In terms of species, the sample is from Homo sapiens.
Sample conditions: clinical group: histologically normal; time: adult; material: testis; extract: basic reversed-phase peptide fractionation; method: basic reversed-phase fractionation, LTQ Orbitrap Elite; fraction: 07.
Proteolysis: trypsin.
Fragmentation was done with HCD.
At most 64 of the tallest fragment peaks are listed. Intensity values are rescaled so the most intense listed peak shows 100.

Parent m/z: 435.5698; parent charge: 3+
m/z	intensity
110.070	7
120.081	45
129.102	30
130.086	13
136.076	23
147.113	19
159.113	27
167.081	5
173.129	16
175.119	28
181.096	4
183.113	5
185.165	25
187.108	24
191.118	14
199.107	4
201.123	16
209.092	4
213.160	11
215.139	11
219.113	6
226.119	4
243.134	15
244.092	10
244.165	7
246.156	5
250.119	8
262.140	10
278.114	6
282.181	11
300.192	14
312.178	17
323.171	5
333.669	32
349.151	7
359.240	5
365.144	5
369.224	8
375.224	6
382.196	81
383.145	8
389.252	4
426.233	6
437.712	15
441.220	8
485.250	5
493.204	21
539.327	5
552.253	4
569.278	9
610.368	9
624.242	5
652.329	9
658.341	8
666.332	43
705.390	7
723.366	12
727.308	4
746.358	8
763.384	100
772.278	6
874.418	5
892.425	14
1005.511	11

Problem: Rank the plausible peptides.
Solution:
1) ISVLEPPQEHR | 99%

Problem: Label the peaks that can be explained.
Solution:
* 110.070 = immonium H
* 159.113 = int(SV-CO)
* 173.129 = a2
* 175.119 = y1
* 183.113 = b2-H2O
* 185.165 = int(VL-CO)
* 187.108 = int(SV)
* 201.123 = b2
* 213.160 = int(VL)
* 215.139 = int(LE-CO)
* 226.119 = int(PQ)
* 243.134 = int(LE)
* 282.181 = b3-H2O
* 300.192 = b3
* 312.178 = y2
* 323.171 = int(PPQ)
* 333.669 = y5^2+
* 382.196 = y6^2+
* 437.712 = y7-H2O^2+
* 441.220 = y3
* 552.253 = y4-NH3
* 569.278 = y4
* 666.332 = y5
* 746.358 = y6-NH3
* 763.384 = y6
* 874.418 = y7-H2O
* 892.425 = y7
* 1005.511 = y8

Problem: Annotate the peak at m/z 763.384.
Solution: What appears at m/z 763.384 is y6, namely the last 6 residues (PPQEHR), charge 1+.

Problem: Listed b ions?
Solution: b2 and b3.